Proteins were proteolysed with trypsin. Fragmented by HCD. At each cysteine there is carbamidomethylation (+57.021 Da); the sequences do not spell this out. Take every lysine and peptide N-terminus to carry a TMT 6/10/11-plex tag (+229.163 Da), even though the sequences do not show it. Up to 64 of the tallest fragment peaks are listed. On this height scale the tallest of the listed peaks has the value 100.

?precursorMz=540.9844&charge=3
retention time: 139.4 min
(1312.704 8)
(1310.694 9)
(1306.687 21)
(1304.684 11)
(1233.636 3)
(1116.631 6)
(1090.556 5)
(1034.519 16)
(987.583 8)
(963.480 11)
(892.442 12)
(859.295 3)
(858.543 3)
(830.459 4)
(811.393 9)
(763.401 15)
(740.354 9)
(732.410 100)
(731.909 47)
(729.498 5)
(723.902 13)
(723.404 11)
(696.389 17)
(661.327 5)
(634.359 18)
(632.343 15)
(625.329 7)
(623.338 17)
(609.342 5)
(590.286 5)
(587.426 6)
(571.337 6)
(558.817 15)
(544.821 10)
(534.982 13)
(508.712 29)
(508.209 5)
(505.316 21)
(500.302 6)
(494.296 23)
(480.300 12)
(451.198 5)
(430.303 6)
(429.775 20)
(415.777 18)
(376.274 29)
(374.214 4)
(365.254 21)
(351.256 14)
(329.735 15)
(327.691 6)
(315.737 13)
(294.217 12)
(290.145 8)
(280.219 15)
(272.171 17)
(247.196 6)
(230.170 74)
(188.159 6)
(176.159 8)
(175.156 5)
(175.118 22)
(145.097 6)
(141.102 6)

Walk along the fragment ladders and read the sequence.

Converting the precursor at m/z 540.9844 (3+) to neutral mass gives 1619.931 Da.

y ladder, read from the C-terminal end, beginning with water plus a proton (19.018):
y1 376.274: +357.256 = K(+229.16)
y2 505.316: +129.042 = E
y3 634.359: +129.043 = E
y4 763.401: +129.042 = E
y5 892.442: +129.041 = E
y6 963.480: +71.038 = A
y7 1034.519: +71.039 = A
Final y -> MH+: 586.42 = K(+229.16) with the terminal +229.16

b series, N-terminal end first, starting from the mass of a proton (1.007):
b1 587.426: +586.419 = K(+229.16) with the terminal +229.16
b3 729.498: +142.072 = a mass that would fit A + A
b4 858.543: +129.045 = E
b5 987.583: +129.040 = E
b6 1116.631: +129.048 = E
Delta mass, final b ion to full peptide (MH+ minus water): 486.30 = a gap that could be E + K(+229.16)

KAAEEEEK, calculated mass 1619.934 Da, is the peptide that was matched.

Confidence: high, 99%
Fragment matches: 376.274 y1, 505.316 y2, 634.359 y3, 763.401 y4, 892.442 y5, 963.480 y6, 1034.519 y7, 587.426 b1, 294.217 b1^2, 329.735 b2^2, 729.498 b3, 365.254 b3^2, 858.543 b4, 429.775 b4^2, 987.583 b5, 494.296 b5^2, 1116.631 b6, 558.817 b6^2, 623.338 b7^2, 534.982 prec-18^3, 230.170 cleaved tag